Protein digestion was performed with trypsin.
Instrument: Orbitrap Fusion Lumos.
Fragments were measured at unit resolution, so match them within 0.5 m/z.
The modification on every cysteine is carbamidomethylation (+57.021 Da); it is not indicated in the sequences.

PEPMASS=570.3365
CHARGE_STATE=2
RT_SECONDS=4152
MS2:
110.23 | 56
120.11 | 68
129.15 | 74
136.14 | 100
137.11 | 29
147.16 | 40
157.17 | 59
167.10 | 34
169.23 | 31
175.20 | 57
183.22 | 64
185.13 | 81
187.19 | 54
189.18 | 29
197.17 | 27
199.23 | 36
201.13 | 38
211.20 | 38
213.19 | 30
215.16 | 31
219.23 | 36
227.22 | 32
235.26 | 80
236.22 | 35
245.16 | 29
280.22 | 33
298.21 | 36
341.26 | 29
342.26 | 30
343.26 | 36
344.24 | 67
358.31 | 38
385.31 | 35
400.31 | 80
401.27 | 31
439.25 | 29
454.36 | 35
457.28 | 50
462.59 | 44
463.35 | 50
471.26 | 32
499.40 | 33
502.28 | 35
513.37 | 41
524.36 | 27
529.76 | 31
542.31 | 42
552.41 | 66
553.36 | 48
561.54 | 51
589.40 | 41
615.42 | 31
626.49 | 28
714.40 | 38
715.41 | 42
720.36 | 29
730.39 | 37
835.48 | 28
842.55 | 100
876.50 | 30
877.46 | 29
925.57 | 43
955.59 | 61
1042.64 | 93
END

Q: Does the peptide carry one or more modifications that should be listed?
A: The answer is no.

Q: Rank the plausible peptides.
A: PSLSELIGPVK
Estimated confidence: very strong, 99%

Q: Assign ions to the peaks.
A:
129.15	y1-H2O
147.16	y1
157.17	a2
167.10	b2-H2O
185.13	b2
280.22	b3-H2O
298.21	b3
343.26	y3
385.31	b4
400.31	y4
401.27	y4 M+1
513.37	y5
561.54	prec-H2O 2+
626.49	y6
842.55	y8
876.50	b9-H2O
955.59	y9
1042.64	y10

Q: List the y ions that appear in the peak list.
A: y1, y3, y4, y5, y6, y8, y9 and y10.

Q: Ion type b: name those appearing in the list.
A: b2, b3 and b4.

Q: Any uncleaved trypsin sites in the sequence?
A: No, none.